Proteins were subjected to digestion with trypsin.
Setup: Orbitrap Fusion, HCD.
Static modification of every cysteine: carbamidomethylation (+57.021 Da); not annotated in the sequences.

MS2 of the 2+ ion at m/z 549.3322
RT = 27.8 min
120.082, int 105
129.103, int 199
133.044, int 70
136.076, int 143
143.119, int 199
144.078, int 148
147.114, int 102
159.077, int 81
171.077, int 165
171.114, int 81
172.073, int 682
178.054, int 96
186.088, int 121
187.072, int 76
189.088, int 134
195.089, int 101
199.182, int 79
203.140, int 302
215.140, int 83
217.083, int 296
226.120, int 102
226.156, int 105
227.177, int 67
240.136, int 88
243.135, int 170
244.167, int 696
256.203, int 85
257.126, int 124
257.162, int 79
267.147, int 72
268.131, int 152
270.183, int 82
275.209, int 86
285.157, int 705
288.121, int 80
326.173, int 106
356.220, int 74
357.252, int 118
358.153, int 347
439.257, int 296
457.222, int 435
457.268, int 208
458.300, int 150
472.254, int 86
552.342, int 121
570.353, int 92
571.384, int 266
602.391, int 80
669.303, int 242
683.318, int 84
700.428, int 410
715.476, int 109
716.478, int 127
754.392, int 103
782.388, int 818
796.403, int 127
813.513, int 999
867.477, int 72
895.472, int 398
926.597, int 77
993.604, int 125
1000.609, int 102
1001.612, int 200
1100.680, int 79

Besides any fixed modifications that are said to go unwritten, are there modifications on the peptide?
None.

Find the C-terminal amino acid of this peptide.
K = lysine.

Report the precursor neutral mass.
Take the m/z, subtract 1.00728, multiply what remains by 2, and you get 1096.650 Da.

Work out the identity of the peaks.
813.513: y7
285.157: b3
244.167: y2
172.073: b2
700.428: y6
571.384: y5
457.268: internal LEIT
129.103: y1-H2O
268.131: b3-NH3
458.300: y4
144.078: a2
357.252: y3
226.156: y2-H2O
147.114: y1
257.162: a3
926.597: y8
356.220: internal ILE
267.147: b3-H2O

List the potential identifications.
1. NGILEITLPK (confidence 0.99)